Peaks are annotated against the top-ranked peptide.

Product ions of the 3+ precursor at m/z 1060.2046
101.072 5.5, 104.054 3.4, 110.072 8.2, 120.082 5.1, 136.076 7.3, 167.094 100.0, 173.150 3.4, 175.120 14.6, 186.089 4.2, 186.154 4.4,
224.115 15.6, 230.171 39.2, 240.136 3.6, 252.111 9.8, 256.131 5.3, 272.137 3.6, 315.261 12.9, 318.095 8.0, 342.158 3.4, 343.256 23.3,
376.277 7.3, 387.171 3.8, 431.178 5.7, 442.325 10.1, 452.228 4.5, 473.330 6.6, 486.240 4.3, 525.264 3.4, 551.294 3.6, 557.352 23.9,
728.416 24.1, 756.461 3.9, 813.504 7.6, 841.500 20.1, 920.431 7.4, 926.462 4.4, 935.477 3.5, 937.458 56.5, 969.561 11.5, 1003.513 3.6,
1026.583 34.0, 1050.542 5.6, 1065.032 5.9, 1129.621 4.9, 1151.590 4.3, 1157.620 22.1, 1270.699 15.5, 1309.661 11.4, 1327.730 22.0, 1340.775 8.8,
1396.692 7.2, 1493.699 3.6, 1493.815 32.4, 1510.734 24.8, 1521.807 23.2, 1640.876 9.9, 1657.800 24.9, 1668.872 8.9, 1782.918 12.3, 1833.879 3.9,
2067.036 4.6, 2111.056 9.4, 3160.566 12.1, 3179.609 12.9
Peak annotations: 175.120 = y1 | 452.228 = y3 | 551.294 = y4 | 937.458 = y8 | 1050.542 = y9 | 1151.590 = y10 | 1309.661 = y12 | 1396.692 = y13 | 1510.734 = y14 | 1657.800 = y15 | 343.256 = b1 | 442.325 = b2 | 557.352 = b3 | 728.416 = b5 | 841.500 = b6 | 969.561 = b7 | 1026.583 = b8 | 1157.620 = b9 | 1270.699 = b10 | 1327.730 = b11 | 1521.807 = b12 | 1668.872 = b13 | 1782.918 = b14 | 935.477 = b15++ | 1065.032 = b18++ | 272.137 = y2-NH3 | 920.431 = y8-NH3 | 1493.699 = y14-NH3 | 1833.879 = y16-H2O | 2111.056 = b18-H2O | 315.261 = a1 | 813.504 = a6 | 1129.621 = a9 | 1493.815 = a12 | 1640.876 = a13 | 186.089 = int. QG | 224.115 = int. GH(cam)-CO | 252.111 = int. GH(cam) | 256.131 = int. PAS | 342.158 = int. H(cam)F | 387.171 = int. PASM | 486.240 = int. PASMV | 101.072 = imm(Q) | 104.054 = imm(M) | 110.072 = imm(H) | 120.082 = imm(F) | 136.076 = imm(Y) | 230.171 = tag ion
Candidates, best first:
* (tmt)-LVDNGIQGMLGH(cam)FNSGTTIPASMVYNR (75%)
Neutral mass: 3177.592 Da

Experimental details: Material from Cupriavidus necator H16 was analysed. Conditions of this sample: strain: H16; material: cells. Cleavage enzyme: trypsin. Acquisition instrument: Q Exactive. Charge deconvolution was applied to those fragments whose charge was readable.